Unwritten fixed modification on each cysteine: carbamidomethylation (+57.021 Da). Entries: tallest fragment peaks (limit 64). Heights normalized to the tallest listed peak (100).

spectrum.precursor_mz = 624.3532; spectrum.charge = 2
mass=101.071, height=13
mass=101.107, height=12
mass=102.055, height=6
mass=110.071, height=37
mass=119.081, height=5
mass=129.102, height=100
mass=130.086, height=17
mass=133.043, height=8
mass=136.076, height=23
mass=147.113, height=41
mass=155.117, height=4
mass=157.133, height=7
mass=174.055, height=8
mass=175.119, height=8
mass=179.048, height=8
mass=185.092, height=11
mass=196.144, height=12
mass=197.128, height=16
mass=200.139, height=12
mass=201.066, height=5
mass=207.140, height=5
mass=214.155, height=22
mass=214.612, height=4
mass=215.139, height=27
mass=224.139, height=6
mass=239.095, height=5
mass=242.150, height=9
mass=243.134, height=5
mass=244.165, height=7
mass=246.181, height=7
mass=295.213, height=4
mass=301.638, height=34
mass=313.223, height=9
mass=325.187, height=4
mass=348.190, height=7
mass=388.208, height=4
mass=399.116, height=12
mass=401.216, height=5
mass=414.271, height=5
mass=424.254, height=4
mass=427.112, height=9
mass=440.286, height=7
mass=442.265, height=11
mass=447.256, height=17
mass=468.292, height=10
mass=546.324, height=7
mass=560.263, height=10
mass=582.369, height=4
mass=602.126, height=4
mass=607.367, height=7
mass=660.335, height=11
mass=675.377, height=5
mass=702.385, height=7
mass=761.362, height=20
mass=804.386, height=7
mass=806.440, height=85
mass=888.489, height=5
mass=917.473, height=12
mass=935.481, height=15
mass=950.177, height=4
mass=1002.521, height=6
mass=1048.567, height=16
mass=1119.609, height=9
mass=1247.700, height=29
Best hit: KAIEPYVSNVK
Conf.: very strong
Other candidates: none
Elemental formula: C57H94N14O17 | Calculated mass: 1246.6921 Da | Error: -0.2 ppm | Explained intensity: 55% | Backbone bonds with an ion: 9 of 10 | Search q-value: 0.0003 | Taxon: Xenopus laevis | Order not shown by the fragments: P5-Y6
Peak identities:
mz,ion
129.102,y1-18
806.440,y7
147.113,y1
1247.700,p
136.076,immonium Y
130.086,y1-17
447.256,y4
1048.567,y9
935.481,y8
200.139,b2
101.107,a1
917.473,y8-18
660.335,int PYVSNV
442.265,b4
1119.609,y10
313.223,b3
702.385,b6
546.324,y5
246.181,y2
1002.521,b9
102.055,immonium E
414.271,a4
888.489,b8
424.254,b4-18
295.213,b3-18

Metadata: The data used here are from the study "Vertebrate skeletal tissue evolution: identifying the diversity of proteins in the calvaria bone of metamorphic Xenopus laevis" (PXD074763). The material is from Xenopus laevis. Conditions of this sample: material: calvaria bone (frontoparietal); time: stage NF60 (metamorphic tadpole). The digest was prepared with trypsin. Run on Q Exactive HF-X. Note that fragments of known charge are reported as if singly charged.